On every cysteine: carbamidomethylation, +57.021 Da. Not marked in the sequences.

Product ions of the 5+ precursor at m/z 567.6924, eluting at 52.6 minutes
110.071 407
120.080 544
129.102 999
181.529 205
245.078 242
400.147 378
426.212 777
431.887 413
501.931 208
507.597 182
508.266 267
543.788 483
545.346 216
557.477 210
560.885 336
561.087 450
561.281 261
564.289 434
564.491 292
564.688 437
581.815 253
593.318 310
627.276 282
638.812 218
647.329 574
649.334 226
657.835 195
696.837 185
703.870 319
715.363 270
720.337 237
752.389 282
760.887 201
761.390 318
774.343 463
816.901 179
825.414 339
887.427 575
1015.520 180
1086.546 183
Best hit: KIIKDGEQHEDLNEVAKLFNIHED 0.90
Modifications: none | Elemental formula: C124H196N34O42 | Calculated monoisotopic mass: 2833.4246 Da | Matched intensity: 63% | Cleavages seen: 10 of 23 | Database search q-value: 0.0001 | Protein match: Apoptosis-inducing factor 1, mitochondrial (AIFM1, O95831)
Assigned peaks:
m/z 400.15: y3
m/z 627.28: y5
m/z 774.34: y6
m/z 887.43: y7
m/z 1015.52: y8
m/z 508.27: y8(2+)
m/z 543.79: y9(2+)
m/z 593.32: y10(2+)
m/z 657.84: y11(2+)
m/z 647.33: b11(2+)
m/z 431.89: b11(3+)
m/z 703.87: b12(2+)
m/z 760.89: b13(2+)
m/z 507.60: b13(3+)
m/z 825.41: b14(2+)
m/z 245.08: y2-H2O
m/z 649.33: y11-NH3(2+)
m/z 638.81: b11-NH3(2+)
m/z 816.90: b14-NH3(2+)
m/z 564.29: parent-NH3(5+)
m/z 110.07: immonium H
m/z 120.08: immonium F
m/z 564.49: parent-NH3(5+)+i
m/z 564.69: parent-NH3(5+)+2i
m/z 761.39: b13(2+)+i

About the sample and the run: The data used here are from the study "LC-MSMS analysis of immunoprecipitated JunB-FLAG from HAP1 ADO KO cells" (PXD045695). Organism: Homo sapiens. Recorded for this sample: strain: HAP1; material: cells; genotype: ADO knockout, transfected with JUNB-FLAG plasmid; health: chronic myelogenous leukemia derived cell line; treatment: non-targeting control siRNA; dose: 25 nM siRNA; medium: IMDM; extract: JUNB-FLAG immunoprecipitation (Flag-Trap), Arg-C digest. Fragmentation: HCD; instrument: Orbitrap Eclipse.